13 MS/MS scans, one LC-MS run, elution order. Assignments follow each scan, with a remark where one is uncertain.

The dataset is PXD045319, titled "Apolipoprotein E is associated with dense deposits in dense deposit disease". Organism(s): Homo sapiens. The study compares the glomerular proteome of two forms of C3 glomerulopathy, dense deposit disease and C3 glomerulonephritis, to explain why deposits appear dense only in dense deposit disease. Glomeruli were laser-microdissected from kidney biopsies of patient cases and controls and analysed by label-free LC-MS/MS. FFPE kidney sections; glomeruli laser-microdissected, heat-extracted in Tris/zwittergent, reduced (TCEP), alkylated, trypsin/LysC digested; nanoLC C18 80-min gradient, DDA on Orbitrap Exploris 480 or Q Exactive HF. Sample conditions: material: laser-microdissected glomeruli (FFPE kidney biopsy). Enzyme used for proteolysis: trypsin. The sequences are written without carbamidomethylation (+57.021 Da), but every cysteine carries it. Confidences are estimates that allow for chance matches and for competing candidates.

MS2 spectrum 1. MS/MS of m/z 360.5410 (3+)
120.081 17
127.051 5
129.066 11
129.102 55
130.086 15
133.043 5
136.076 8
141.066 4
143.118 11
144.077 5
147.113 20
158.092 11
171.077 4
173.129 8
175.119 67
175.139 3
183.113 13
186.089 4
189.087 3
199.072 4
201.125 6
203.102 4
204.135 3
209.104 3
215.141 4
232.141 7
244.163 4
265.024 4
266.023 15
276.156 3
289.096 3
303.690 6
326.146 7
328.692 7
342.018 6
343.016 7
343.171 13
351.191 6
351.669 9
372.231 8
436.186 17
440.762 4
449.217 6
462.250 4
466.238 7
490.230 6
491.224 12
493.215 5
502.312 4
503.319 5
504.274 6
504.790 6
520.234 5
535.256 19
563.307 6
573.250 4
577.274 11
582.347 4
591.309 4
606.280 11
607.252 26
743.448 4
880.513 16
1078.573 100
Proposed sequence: AGAHLQGGAK[+14.0157]R [fairly high, 85%]; alternatively another sequence or form [very low, 15%]
Formula: C45H78N18O13 | Organism: Homo sapiens
Annotation: 129.066 -> b2, 158.092 -> y1-NH3, 175.119 -> y1, 372.231 -> y7++, 440.762 -> y8++, 502.312 -> y5, 504.790 -> y10++, 743.448 -> y7, 880.513 -> y8

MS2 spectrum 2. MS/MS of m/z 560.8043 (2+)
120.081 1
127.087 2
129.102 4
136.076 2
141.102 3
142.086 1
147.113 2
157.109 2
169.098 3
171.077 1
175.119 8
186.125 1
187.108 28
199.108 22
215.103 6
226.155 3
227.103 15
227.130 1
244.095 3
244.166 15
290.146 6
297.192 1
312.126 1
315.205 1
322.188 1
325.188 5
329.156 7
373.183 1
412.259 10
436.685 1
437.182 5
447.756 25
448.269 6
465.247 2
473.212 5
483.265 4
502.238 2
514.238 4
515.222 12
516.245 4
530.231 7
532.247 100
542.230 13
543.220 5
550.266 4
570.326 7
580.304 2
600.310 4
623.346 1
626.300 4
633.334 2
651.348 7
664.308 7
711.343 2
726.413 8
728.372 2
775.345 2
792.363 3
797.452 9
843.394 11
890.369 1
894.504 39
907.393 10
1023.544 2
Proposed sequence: PEPAK[+27.9949]SAPAPK [fairly high, 90%]
Formula: C50H81N13O16
Annotation: 129.102 -> y1-H2O, 147.113 -> y1, 199.108 -> a2, 226.155 -> y2-H2O, 227.103 -> b2, 244.166 -> y2, 297.192 -> y3-H2O, 315.205 -> y3, 325.188 -> internal PAK[+27.9949], 412.259 -> y4, 447.756 -> y9++, 570.326 -> y6, 726.413 -> y7, 797.452 -> y8, 894.504 -> y9, 1023.544 -> y10

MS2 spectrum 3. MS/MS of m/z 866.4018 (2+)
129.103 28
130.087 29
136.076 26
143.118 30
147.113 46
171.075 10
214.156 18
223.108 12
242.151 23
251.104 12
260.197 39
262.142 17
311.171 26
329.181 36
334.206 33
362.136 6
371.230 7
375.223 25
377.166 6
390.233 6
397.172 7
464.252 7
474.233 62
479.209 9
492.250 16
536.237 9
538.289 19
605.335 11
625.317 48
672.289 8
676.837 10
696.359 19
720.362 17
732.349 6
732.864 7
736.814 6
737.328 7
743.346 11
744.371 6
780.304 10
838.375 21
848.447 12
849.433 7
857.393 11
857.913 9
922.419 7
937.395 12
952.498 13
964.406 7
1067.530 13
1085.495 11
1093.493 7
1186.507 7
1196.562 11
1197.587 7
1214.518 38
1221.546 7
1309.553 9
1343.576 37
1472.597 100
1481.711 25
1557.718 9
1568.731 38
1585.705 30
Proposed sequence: YSEKEDK[+42.0106]YEEEIK [medium, 70%]; alternatively YSEK[+42.0106]EDKYEEEIK [very low, 10%]; alternatively another sequence or form [very low, 20%]
The fragments leave the site open.
Organism: Homo sapiens
Annotation (top candidate): 129.103 -> y1-H2O, 130.087 -> y1-NH3, 136.076 -> imm. Y, 143.118 -> imm. K(ac), 147.113 -> y1, 223.108 -> a2, 251.104 -> b2, 260.197 -> y2, 362.136 -> b3-H2O, 371.230 -> y3-H2O, 672.289 -> b10++, 676.837 -> y10++, 732.349 -> y11-H2O++, 736.814 -> b11++, 857.393 -> p-H2O++, 922.419 -> b7, 1085.495 -> b8, 1214.518 -> b9, 1343.576 -> b10, 1472.597 -> b11, 1481.711 -> y11, 1568.731 -> y12, 1585.705 -> b12

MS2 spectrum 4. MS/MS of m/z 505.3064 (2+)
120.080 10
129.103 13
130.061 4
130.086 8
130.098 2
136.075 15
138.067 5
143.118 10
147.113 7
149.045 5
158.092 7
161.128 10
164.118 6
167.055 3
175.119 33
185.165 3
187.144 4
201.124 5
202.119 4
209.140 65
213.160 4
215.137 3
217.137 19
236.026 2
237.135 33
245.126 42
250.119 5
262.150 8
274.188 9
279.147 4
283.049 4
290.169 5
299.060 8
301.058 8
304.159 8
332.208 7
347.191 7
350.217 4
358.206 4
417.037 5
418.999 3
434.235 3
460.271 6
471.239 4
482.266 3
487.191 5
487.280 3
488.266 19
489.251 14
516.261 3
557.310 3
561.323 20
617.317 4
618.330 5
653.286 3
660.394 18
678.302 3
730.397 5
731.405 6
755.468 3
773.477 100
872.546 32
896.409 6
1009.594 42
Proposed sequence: HVLVTLGE[+14.0157]K [fairly high, 90%]
Formula: C46H80N12O13 | Organism: Homo sapiens
Annotation: 129.103 -> y1-H2O, 130.086 -> y1-NH3, 147.113 -> y1, 185.165 -> internal VL-CO, 187.144 -> internal TL-CO, 201.124 -> internal VT, 209.140 -> a2, 213.160 -> internal VL, 215.137 -> internal TL, 237.135 -> b2, 290.169 -> y2, 332.208 -> b6++, 347.191 -> y3, 350.217 -> b3, 460.271 -> y4, 561.323 -> y5, 660.394 -> y6, 755.468 -> y7-H2O, 773.477 -> y7, 872.546 -> y8

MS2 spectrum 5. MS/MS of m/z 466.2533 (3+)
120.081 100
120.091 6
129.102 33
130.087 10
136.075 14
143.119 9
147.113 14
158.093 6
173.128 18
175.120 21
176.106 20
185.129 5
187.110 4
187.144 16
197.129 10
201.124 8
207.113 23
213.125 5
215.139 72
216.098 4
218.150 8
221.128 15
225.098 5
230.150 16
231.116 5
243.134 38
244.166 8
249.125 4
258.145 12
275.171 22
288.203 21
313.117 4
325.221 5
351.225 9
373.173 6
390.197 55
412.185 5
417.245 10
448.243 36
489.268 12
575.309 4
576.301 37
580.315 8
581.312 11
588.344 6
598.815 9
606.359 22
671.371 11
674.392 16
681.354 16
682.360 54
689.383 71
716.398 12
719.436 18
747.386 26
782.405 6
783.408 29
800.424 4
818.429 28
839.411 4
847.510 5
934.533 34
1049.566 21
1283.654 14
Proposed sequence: ISFDSQISTTK[+14.0157]R [fairly high, 85%]; alternatively another sequence or form [very low, 15%]
Formula: C60H101N17O21 | Organism: Homo sapiens
Annotation: 120.081 -> imm. F, 158.093 -> y1-NH3, 173.128 -> a2, 175.120 -> y1, 201.124 -> b2, 351.225 -> y6-H2O++, 588.344 -> y5-H2O, 598.815 -> y10++, 606.359 -> y5, 719.436 -> y6, 847.510 -> y7, 934.533 -> y8, 1049.566 -> y9, 1283.654 -> y11

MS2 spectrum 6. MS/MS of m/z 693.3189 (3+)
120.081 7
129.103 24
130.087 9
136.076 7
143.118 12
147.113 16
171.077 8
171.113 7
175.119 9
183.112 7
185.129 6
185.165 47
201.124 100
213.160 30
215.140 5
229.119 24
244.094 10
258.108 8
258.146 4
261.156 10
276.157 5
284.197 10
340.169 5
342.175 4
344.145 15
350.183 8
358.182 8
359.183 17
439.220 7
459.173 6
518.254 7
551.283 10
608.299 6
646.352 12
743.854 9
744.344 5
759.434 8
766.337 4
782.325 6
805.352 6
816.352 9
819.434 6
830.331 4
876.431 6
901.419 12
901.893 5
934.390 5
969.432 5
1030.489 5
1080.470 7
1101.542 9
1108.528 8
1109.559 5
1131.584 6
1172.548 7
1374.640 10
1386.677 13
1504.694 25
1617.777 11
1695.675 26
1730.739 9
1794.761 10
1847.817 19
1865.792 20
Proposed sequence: VLAVN[+0.9840]QENEHLM[+15.9949]EDYEK [low, 45%]; alternatively VLAVNQEN[+0.9840]EHLM[+15.9949]EDYEK [very low, 30%]; alternatively VLAVNQ[+0.9840]ENEHLM[+15.9949]EDYEK [very low, 25%]
The fragments leave the site open.
Organism: Homo sapiens
Annotation (top candidate): 129.103 -> y1-H2O, 130.087 -> y1-NH3, 136.076 -> imm. Y, 147.113 -> y1, 185.165 -> a2, 213.160 -> b2, 258.146 -> y2-H2O, 276.157 -> y2, 284.197 -> b3, 439.220 -> y3, 782.325 -> y12-NH3++, 830.331 -> y6, 901.893 -> b15++, 1080.470 -> y8, 1695.675 -> y13, 1794.761 -> y14, 1865.792 -> y15

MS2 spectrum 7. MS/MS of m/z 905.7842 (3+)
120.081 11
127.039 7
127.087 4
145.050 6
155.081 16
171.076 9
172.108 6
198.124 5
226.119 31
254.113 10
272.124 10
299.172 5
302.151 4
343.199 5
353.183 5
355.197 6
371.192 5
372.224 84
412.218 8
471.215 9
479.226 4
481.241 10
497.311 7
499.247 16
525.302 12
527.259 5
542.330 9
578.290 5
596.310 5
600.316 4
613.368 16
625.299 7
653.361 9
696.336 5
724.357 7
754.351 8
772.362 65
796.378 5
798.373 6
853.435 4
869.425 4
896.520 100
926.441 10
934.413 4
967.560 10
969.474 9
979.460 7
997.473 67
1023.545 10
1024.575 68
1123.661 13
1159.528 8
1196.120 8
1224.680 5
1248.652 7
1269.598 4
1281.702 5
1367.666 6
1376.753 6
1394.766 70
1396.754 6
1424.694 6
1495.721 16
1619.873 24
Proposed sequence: VFLYEMLVGDTPFYADSLVGTYSK [low, 55%]; alternatively another sequence or form [low, 45%]
Annotation: 120.081 -> imm. F, 724.357 -> y13++, 969.474 -> y9

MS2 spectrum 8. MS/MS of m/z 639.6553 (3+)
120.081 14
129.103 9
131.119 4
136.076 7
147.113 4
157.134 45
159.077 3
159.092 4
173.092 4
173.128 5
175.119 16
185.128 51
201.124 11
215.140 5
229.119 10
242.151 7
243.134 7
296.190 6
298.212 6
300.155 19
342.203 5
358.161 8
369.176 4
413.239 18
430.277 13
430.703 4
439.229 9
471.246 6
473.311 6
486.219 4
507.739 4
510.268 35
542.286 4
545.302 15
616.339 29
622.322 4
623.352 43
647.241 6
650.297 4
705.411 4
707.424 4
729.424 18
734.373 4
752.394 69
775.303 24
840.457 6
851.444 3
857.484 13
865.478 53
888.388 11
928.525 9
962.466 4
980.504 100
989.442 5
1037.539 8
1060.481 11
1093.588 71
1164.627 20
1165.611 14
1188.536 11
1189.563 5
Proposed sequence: CDRVDQ[+0.9840]LTAQLADLAAR [medium, 70%]; alternatively CDR[+0.9840]VDQLTAQLADLAAR [very low, 10%]; alternatively another sequence or form [very low, 20%]
The fragments leave the site open.
Annotation (top candidate): 175.119 -> y1, 430.277 -> y4, 486.219 -> b8-H2O++, 545.302 -> y5, 616.339 -> y6, 729.424 -> y7, 775.303 -> b6, 840.457 -> y8-NH3, 857.484 -> y8, 888.388 -> b7, 928.525 -> y9, 989.442 -> b8, 1060.481 -> b9, 1188.536 -> b10

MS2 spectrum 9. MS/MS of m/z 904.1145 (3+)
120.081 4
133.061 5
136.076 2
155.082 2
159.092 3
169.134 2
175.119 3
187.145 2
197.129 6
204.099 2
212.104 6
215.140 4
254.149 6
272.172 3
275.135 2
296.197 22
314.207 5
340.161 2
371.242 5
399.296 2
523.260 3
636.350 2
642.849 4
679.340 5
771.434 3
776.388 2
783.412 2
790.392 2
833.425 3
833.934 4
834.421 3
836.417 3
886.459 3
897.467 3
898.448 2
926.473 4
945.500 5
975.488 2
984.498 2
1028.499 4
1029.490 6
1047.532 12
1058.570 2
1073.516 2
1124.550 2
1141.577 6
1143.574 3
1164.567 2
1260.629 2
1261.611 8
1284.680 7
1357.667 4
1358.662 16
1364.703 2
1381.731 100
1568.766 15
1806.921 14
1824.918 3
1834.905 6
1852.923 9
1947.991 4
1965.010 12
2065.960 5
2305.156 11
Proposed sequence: GTNHLLFNMLPGGPPDYN[+0.9840]TALDVPR [fairly high, 90%]
Formula: C121H184N32O37S | Organism: Homo sapiens
Annotation: 120.081 -> imm. F, 136.076 -> imm. Y, 175.119 -> y1, 212.104 -> internal PGG, 272.172 -> y2, 371.242 -> y3, 523.260 -> b5, 636.350 -> b6, 771.434 -> y7, 776.388 -> y15-H2O++, 783.412 -> b7, 833.425 -> y16-NH3++, 833.934 -> y16-NH3++ isotope, 886.459 -> y8, 897.467 -> b8, 898.448 -> p-NH3+++, 1028.499 -> b9, 1029.490 -> y19-NH3++, 1124.550 -> b10-NH3, 1141.577 -> b10, 1164.567 -> y10, 1261.611 -> y11, 1358.662 -> y12

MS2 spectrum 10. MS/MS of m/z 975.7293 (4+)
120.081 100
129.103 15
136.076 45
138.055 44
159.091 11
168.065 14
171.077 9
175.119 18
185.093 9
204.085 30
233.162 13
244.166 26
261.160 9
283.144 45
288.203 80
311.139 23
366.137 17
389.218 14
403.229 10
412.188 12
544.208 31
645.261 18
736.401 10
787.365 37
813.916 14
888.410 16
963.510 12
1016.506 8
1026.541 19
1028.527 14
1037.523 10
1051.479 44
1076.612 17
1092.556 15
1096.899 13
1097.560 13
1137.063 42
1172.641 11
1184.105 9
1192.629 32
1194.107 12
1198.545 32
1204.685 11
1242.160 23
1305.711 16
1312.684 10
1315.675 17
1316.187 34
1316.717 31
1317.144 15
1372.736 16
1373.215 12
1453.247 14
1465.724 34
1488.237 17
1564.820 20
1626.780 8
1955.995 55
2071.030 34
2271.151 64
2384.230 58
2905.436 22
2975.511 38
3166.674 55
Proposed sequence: FYTSDPSQACLFVLSLDTLDRDQLSPQYVHN[+0.9840]LR [medium, 70%]; alternatively FYTSDPSQACLFVLSLDTLDRDQ[+0.9840]LSPQYVHNLR [very low, 15%]; alternatively another sequence or form [very low, 15%]
The fragments leave the site open.
Organism: Homo sapiens
Annotation (top candidate): 120.081 -> imm. F, 136.076 -> imm. Y, 175.119 -> y1, 185.093 -> internal PS, 261.160 -> internal LF, 283.144 -> a2, 288.203 -> y2, 311.139 -> b2, 403.229 -> y3, 412.188 -> b3, 813.916 -> y13++, 1092.556 -> y18++, 1184.105 -> y20-NH3++, 1192.629 -> y20++, 1242.160 -> y21++, 1315.675 -> y22++, 1316.187 -> y22++ isotope, 1955.995 -> y16, 2071.030 -> y17, 2271.151 -> y19, 2384.230 -> y20

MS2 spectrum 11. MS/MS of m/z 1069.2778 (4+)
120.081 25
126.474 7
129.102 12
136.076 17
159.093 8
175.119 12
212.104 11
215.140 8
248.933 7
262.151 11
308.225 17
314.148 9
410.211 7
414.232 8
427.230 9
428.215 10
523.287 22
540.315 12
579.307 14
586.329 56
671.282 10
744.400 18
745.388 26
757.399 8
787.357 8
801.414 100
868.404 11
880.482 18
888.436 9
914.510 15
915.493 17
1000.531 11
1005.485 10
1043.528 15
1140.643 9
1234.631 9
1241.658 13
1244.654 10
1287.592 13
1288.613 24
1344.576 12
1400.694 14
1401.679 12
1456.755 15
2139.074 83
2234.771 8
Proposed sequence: QGQIIYNWQGAQSTQDEVAASAILTAQ[+0.9840]LDEELGGTPVQSR [very low, 10%]; alternatively QGQIIYN[+0.9840]WQGAQSTQDEVAASAILTAQLDEELGGTPVQSR [very low, 10%]; alternatively QGQIIYNWQ[+0.9840]GAQSTQDEVAASAILTAQLDEELGGTPVQSR [very low, 5%]; alternatively QGQIIYNWQGAQ[+0.9840]STQDEVAASAILTAQLDEELGGTPVQSR [very low, 5%]; alternatively another sequence or form [medium, 70%]
The fragments leave the site open.
Annotation (top candidate): 136.076 -> imm. Y, 159.093 -> imm. W, 175.119 -> y1, 215.140 -> internal LT, 262.151 -> y2, 314.148 -> b3, 410.211 -> b4-NH3, 427.230 -> b4, 523.287 -> b5-NH3, 540.315 -> b5, 586.329 -> y5, 744.400 -> y7, 801.414 -> y8, 914.510 -> y9, 1043.528 -> y10, 1400.694 -> y13, 2139.074 -> y21-H2O

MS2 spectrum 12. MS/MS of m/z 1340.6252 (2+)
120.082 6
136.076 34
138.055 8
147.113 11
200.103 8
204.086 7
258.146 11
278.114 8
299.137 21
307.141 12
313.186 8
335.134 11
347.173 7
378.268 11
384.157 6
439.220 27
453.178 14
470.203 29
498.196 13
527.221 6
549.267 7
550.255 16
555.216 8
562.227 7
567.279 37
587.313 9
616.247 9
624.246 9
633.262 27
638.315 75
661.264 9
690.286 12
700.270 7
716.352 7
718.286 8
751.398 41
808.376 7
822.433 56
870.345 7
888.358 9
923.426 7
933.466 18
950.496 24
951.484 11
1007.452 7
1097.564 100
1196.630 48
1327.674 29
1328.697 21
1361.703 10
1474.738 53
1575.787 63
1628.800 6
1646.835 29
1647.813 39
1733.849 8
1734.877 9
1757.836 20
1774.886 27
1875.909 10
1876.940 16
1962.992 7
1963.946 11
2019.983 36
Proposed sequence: YYGGGYGSTQATFMVFQALAQYQ[+0.9840]K [high, 98%]
Formula: C124H174N28O37S
Annotation: 120.082 -> imm. F, 136.076 -> imm. Y, 147.113 -> y1, 200.103 -> internal QA, 258.146 -> y2-H2O, 278.114 -> internal YGG, 299.137 -> a2, 313.186 -> internal QAL, 335.134 -> internal YGGG, 347.173 -> internal FQA, 384.157 -> b3, 439.220 -> y3, 470.203 -> a5, 498.196 -> b5, 549.267 -> y4-H2O, 550.255 -> y4-NH3, 567.279 -> y4, 638.315 -> y5, 661.264 -> b6, 690.286 -> a7, 700.270 -> b7-H2O, 718.286 -> b7, 751.398 -> y6, 822.433 -> y7, 888.358 -> b9-H2O, 933.466 -> y8-NH3, 950.496 -> y8, 1097.564 -> y9, 1196.630 -> y10, 1327.674 -> y11, 1474.738 -> y12, 1575.787 -> y13, 1628.800 -> y14-H2O, 1646.835 -> y14, 1774.886 -> y15, 2019.983 -> y18

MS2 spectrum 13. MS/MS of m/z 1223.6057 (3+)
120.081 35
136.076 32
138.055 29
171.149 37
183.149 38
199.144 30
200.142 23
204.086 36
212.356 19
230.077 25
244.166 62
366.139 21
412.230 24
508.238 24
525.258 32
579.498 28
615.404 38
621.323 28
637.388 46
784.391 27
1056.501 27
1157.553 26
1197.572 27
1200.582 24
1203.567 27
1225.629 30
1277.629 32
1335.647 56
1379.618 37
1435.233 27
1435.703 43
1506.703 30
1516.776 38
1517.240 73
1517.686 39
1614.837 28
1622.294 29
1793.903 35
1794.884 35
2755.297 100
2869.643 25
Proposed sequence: LLQ[+0.9840]LSGVSLFWDEFSASAKSSPVCSTAPVETEPK [very low, 25%]; alternatively VVDNPIYLSDMGAALTGAESHELQDVLEETNIPK [very low, 25%]; alternatively LLQLSGVSLFWDEFSASAKSSPVCSTAPVETEPK selected as M+1 [very low, 5%]; alternatively another sequence or form [low, 45%]
Annotation (top candidate): 120.081 -> imm. F, 244.166 -> y2, 1203.567 -> y23-H2O++, 1435.703 -> b27++, 1794.884 -> b16